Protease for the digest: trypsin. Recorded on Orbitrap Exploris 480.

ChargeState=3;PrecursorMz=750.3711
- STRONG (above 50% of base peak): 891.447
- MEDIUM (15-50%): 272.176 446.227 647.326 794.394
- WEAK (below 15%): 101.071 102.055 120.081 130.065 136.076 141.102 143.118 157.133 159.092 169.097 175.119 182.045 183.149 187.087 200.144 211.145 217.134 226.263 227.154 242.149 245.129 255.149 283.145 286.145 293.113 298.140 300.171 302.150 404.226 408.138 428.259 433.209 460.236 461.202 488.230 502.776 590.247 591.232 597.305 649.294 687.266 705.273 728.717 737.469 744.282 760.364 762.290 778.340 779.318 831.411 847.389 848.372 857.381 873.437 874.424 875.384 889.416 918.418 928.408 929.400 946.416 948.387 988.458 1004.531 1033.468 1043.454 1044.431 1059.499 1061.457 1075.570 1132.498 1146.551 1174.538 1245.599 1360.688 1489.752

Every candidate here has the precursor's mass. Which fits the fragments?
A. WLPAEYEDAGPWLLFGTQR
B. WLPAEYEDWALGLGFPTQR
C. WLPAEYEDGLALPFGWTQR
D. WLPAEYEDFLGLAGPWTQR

The answer is C. Compare the matched b and y ions: 9 for A, 8 for B, 15 for C and 8 for D.

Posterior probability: 0.99
Assignments: 175.119 [y1]; 404.226 [y3]; 647.326 [y5]; 794.394 [y6]; 891.447 [y7]; 446.227 [y7^2]; 1004.531 [y8]; 1075.570 [y9]; 1489.752 [y13]; 300.171 [b2]; 597.305 [b5]; 760.364 [b6]; 889.416 [b7]; 1061.457 [b9]; 1174.538 [b10]; 873.437 [y7-H2O]; 874.424 [y7-NH3]; 1043.454 [b9-H2O]; 272.176 [a2]; 1033.468 [a9]; 1146.551 [a10]; 141.102 [internal-PA-CO]; 169.097 [internal-PA]; 183.149 [internal-LP-CO]; 211.145 [internal-LP]; 217.134 [internal-PF-CO]; 242.149 [internal-GLA]; 245.129 [internal-PF]; 293.113 [internal-EY]; 298.140 [internal-PAE]; 302.150 [internal-PFG]; 408.138 [internal-YED]; 461.202 [internal-PAEY]; 488.230 [internal-PFGW]; 590.247 [internal-PAEYE]; 705.273 [internal-PAEYED]; 101.071 [imm(Q)]; 102.055 [imm(E)]; 120.081 [imm(F)]; 136.076 [imm(Y)]; 159.092 [imm(W)]